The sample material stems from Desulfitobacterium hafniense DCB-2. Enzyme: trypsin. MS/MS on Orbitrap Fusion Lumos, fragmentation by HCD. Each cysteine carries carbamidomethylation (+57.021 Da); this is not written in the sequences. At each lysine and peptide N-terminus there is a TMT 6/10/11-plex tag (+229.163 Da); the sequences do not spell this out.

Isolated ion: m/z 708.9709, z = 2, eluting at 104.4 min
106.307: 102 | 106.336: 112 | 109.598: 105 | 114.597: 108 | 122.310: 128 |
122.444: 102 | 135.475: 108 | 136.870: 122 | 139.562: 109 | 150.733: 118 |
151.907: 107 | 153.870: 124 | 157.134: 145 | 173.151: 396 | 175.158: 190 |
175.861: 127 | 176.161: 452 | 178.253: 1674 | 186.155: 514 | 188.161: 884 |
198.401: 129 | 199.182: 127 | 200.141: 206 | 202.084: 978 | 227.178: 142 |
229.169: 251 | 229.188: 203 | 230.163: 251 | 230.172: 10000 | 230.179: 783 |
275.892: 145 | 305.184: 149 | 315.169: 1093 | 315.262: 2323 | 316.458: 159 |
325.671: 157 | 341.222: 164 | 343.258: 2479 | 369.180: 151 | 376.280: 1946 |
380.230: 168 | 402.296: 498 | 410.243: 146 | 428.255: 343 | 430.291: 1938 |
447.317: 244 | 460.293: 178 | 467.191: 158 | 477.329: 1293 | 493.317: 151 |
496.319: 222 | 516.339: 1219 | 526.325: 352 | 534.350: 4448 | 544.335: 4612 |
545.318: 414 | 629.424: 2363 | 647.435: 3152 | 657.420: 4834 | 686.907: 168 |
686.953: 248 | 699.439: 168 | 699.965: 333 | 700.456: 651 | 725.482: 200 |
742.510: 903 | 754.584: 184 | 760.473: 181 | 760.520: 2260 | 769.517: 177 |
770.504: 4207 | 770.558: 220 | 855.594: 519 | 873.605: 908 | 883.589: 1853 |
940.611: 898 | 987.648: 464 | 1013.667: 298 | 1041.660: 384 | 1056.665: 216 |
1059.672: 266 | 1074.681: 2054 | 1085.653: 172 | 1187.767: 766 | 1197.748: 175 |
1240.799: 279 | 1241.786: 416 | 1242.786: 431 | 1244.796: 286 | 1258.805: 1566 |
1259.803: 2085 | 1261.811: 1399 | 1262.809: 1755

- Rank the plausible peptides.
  {"LSNLLLGTK": "99%"}

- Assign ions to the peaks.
  376.280 is y1; 477.329 is y2; 534.350 is y3; 647.435 is y4; 760.520 is y5; 873.605 is y6; 987.648 is y7; 1074.681 is y8; 343.258 is b1; 430.291 is b2; 544.335 is b3; 657.420 is b4; 770.504 is b5; 883.589 is b6; 940.611 is b7; 1041.660 is b8; 629.424 is y4-H2O; 742.510 is y5-H2O; 855.594 is y6-H2O; 1056.665 is y8-H2O; 526.325 is b3-H2O; 315.262 is a1; 402.296 is a2; 516.339 is a3; 1013.667 is a8; 699.965 is p-H2O++; 700.456 is p-NH3++; 199.182 is int. LL-CO; 202.084 is int. SN; 227.178 is int. LL; 315.169 is int. SNL; 341.222 is int. NLL; 428.255 is int. SNLL; 230.172 is cleaved tag

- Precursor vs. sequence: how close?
  The mass error is +10.9 ppm, as the calculated m/z is 708.9631.

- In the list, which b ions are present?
  b1, b2, b3, b4, b5, b6, b7 and b8.

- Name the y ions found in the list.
  y1, y2, y3, y4, y5, y6, y7 and y8.